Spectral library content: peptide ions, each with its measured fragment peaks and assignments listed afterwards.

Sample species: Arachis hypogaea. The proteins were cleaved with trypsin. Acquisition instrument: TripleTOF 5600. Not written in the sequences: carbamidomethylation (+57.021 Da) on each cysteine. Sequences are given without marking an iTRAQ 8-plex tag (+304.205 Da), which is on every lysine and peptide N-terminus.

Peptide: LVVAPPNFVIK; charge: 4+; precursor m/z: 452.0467
103.051 <6>
126.052 <5>
129.098 <5>
130.086 <4>
141.099 <13>
143.099 <12>
145.098 <7>
145.108 <6>
147.104 <7>
153.106 <9>
167.079 <5>
169.094 <5>
195.112 <6> <internal-PP>
201.179 <25>
203.180 <7>
205.186 <5>
212.100 <23>
215.118 <7>
219.189 <22>
221.185 <5>
221.196 <4>
233.124 <4>
234.124 <5>
281.166 <4>
304.220 <8>
305.210 <19>
309.154 <46> <internal-PPN>
344.232 <5>
359.167 <12>
359.181 <5>
390.299 <17> <a1>
411.203 <5>
417.297 <9>
418.296 <100> <b1>
419.293 <4>
428.226 <21>
428.249 <4>
430.243 <4>
450.311 <6>
456.211 <10>
456.230 <19>
489.369 <11> <a2>
516.362 <5>
517.365 <81> <b2>
527.294 <7>
555.278 <5>
555.299 <8>
559.849 <8> <y7++>
559.865 <5>
563.406 <4>
564.405 <52> <y2>
588.437 <4> <a3>
615.432 <4>
616.429 <41>
616.438 <5> <b3>
616.453 <16>
626.333 <5>
663.458 <4> <y3>
687.474 <57> <b4>
687.510 <5>
810.554 <4> <y4>
995.606 <4> <b7>
995.642 <4>
1118.648 <4>
Assignment confidence: 99%

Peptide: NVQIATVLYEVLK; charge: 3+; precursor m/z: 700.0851
110.070 <10>
136.074 <48> <immonium Y>
143.098 <11>
145.099 <12>
147.109 <14>
163.109 <11>
166.097 <12>
175.120 <17>
201.122 <11>
201.179 <43>
203.178 <12>
219.190 <39>
221.193 <11>
229.117 <11>
233.130 <12>
255.085 <10>
259.092 <24>
263.135 <16>
293.116 <14>
305.211 <21> <cleaved tag>
381.162 <10>
383.164 <15>
404.284 <20>
419.248 <13> <b1>
419.264 <11>
420.246 <12>
451.317 <100> <y1>
519.307 <11>
522.344 <9>
522.369 <12>
548.364 <20>
564.387 <32>
564.411 <33> <y2>
646.368 <20>
646.388 <17> <b3>
646.404 <10>
652.320 <14>
663.458 <14> <y3>
663.485 <17>
702.388 <10>
720.419 <13>
720.470 <15>
743.456 <9>
759.476 <10> <b4>
792.508 <14> <y4>
830.498 <15> <b5>
862.464 <12>
862.507 <17>
889.524 <11>
903.549 <13>
913.540 <27> <b6-H2O>
913.569 <10>
914.591 <10>
921.628 <14>
955.585 <14> <y5>
977.581 <9>
1012.598 <21> <b7-H2O>
1030.618 <11> <b7>
1030.644 <13>
1036.563 <11>
1068.667 <10> <y6>
1076.562 <12>
1143.687 <23>
1143.712 <10> <b8>
Assignment confidence: 99%

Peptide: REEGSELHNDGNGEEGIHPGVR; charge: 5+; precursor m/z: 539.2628
102.053 <8>
106.061 <8>
110.067 <100>
129.097 <8>
136.073 <10>
141.091 <9>
143.103 <9>
145.104 <13>
147.104 <12>
155.076 <8>
157.097 <7>
158.085 <8>
159.100 <10>
171.076 <7>
175.116 <12> <y1>
187.074 <7>
201.175 <20>
203.180 <10>
219.191 <17>
303.177 <5>
305.198 <10>
323.215 <7>
331.205 <10> <y3>
346.200 <7>
367.124 <6>
411.241 <18> <y4-NH3>
418.231 <13>
419.287 <11>
428.263 <80> <y4>
451.307 <13>
451.328 <12>
461.308 <7> <b1>
482.739 <6>
496.742 <15>
496.756 <16> <b6++>
503.258 <6>
548.307 <7>
565.319 <12> <y5>
565.354 <8>
660.373 <8>
677.398 <7>
678.824 <6>
735.427 <8> <y7>
759.395 <6> <b4-NH3>
845.452 <8> <b5-H2O>
861.444 <10>
863.446 <6>
863.458 <6> <b5>
864.473 <8> <y8>
964.493 <9>
964.513 <14>
976.493 <6> <y9-NH3>
992.491 <17> <b6>
992.544 <14>
993.477 <10>
993.492 <21> <y9>
1050.555 <7>
1077.647 <6>
1078.579 <7>
1093.640 <6>
1105.584 <20> <b7>
1224.620 <8> <b8-H2O>
1241.664 <6>
1829.867 <8> <y17>
Assignment confidence: 99%

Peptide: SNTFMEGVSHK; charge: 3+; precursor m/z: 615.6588
110.069 <87> <immonium H>
136.071 <29>
141.092 <49>
143.096 <37>
145.096 <36>
147.106 <42>
159.100 <39>
160.088 <32>
163.096 <25>
163.108 <27>
201.179 <100>
203.183 <36>
219.192 <63>
221.193 <47>
255.089 <29>
304.163 <14>
305.204 <29>
305.221 <15>
318.127 <16>
323.215 <17>
323.230 <22>
338.201 <16>
362.245 <16>
370.184 <15>
376.253 <17>
390.205 <16>
392.241 <25> <b1>
418.299 <14>
451.305 <52>
451.322 <66> <y1>
478.294 <15> <a2>
506.268 <14>
506.292 <28> <b2>
508.329 <19>
532.342 <17>
539.286 <14>
546.296 <25> <y7++>
563.316 <15>
571.374 <15>
588.383 <33> <y2>
589.319 <35> <b3-H2O>
606.342 <14>
607.329 <30> <b3>
608.354 <21>
610.310 <18>
634.366 <22>
675.397 <14> <y3>
675.427 <21>
699.393 <16>
716.410 <20>
720.404 <17>
747.437 <15>
754.410 <22> <b4>
754.442 <14>
755.414 <29>
831.448 <14>
876.511 <18>
885.457 <17> <b5>
967.431 <19>
1015.513 <17>
1071.500 <35> <b7>
1091.583 <16> <y7>
1539.838 <18>
1843.981 <46>
Assignment confidence: 99%

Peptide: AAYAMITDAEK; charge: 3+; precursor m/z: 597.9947
104.051 <13> <immonium M>
110.070 <40>
130.068 <10>
136.073 <46> <immonium Y>
141.092 <12>
143.100 <24>
145.098 <18>
145.108 <14>
147.107 <17>
153.104 <10>
159.076 <9>
161.108 <24>
163.108 <11>
175.118 <17>
187.089 <16>
189.088 <14>
201.120 <14>
201.181 <72>
203.183 <25>
205.190 <16>
213.086 <11>
215.120 <11>
217.081 <17> <internal-TD>
219.192 <51>
221.193 <17>
223.200 <10>
229.118 <10>
230.132 <18>
233.133 <9>
304.153 <15>
304.168 <10>
305.213 <22> <cleaved tag>
323.218 <22>
376.245 <80> <b1>
388.247 <27>
406.256 <15>
418.296 <12>
419.291 <14> <a2>
447.279 <58> <b2>
447.298 <47>
451.313 <80> <y1>
562.351 <9> <y2-H2O>
580.357 <20> <y2>
580.387 <11>
582.335 <10>
582.353 <18> <a3>
582.368 <18>
610.346 <100> <b3>
610.368 <39>
651.396 <30> <y3>
653.385 <14> <a4>
653.408 <14>
681.371 <64>
681.396 <99> <b4>
682.389 <13>
682.417 <9>
766.418 <20> <y4>
784.435 <13>
812.410 <35>
812.437 <42> <b5>
812.464 <15>
867.469 <21> <y5>
867.495 <14>
920.510 <9>
Assignment confidence: 99%